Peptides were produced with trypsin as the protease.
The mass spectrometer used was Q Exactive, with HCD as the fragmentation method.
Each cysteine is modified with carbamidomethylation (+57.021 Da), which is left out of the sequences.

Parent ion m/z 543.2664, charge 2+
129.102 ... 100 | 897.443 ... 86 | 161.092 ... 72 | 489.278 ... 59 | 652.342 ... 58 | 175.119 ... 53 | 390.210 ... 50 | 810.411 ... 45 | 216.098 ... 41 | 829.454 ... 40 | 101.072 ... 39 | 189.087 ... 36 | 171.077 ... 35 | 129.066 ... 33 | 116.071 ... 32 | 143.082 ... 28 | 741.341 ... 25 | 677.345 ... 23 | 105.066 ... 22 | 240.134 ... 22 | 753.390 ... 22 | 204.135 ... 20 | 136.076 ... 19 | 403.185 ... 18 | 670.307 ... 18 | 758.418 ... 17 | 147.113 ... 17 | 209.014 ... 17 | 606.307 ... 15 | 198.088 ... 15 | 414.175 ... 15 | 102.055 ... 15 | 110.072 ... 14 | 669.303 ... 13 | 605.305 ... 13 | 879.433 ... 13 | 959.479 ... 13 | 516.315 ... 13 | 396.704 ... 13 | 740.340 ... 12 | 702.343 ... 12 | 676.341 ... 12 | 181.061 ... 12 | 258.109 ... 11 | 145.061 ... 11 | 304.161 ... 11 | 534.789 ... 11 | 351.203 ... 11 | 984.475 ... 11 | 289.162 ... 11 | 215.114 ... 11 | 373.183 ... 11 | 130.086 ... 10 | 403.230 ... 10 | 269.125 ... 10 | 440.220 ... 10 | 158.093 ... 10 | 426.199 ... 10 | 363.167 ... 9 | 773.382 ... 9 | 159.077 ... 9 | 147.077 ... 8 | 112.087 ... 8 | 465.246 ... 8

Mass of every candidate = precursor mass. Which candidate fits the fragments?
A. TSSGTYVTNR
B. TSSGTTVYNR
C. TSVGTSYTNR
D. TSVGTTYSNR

A fits best.

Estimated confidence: almost certain
Peak labels: 175.119 y1; 289.162 y2; 390.210 y3; 489.278 y4; 652.342 y5; 753.390 y6; 810.411 y7; 897.443 y8; 984.475 y9; 189.087 b2; 158.093 y1-NH3; 373.183 y3-NH3; 396.704 y7-H2O(2+); 879.433 y8-H2O; 440.220 y8-H2O(2+); 171.077 b2-H2O; 258.109 b3-H2O; 161.092 a2; 145.061 internal-SG; 159.077 internal-GT; 112.087 imm. R-NH3; 136.076 imm. Y
Looks chimeric with: GASQAGM(+15.99)NFGK/2 at m/z 542.25, with 129.066 b2; 147.113 y1; 204.135 y2; 216.098 b3; 351.203 y3; 465.246 y4; 669.303 y6; 740.340 y7